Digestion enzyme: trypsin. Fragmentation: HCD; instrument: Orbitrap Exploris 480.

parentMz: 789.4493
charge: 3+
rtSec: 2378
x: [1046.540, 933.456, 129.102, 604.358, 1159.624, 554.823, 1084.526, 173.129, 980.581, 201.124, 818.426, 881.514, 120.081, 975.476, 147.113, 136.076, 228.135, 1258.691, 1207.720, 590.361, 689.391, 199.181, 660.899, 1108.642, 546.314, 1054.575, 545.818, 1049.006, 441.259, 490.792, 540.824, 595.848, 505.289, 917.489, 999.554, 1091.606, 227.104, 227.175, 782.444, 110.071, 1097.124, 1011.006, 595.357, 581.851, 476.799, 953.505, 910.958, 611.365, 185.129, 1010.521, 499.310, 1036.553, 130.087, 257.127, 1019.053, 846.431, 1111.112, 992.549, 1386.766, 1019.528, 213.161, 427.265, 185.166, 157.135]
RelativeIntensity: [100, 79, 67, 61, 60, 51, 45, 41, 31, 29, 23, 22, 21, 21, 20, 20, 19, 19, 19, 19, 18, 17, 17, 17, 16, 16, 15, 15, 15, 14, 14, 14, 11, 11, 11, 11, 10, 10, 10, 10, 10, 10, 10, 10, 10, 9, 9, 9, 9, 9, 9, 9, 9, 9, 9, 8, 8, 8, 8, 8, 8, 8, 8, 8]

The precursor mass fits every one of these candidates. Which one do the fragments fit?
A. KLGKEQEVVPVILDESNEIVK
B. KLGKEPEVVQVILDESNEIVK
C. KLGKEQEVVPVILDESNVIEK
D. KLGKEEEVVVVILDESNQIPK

The answer is B. The counts of b and y ions that match are 12 for A, 17 for B, 12 for C and 1 for D.

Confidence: 0.99
Annotated peaks:
ion	m/z
y9	1046.54
y8	933.46
y1-18	129.10
b11^2	604.36
y10	1159.62
b10^2	554.82
b9	980.58
y7	818.43
b8	881.51
y1	147.11
int(VQ)	228.14
y11	1258.69
b11	1207.72
y6	689.39
int(IL-28)	199.18
b12^2	660.90
b10	1108.64
b10-17^2	546.31
b10-18^2	545.82
b8^2	441.26
b9^2	490.79
b11-17^2	595.85
b10-17	1091.61
int(EP)	227.10
int(IL)	227.18
b7	782.44
b11-18^2	595.36
y1-17	130.09
y20-17^2	1111.11
int(VI)	213.16
int(VI-28)	185.17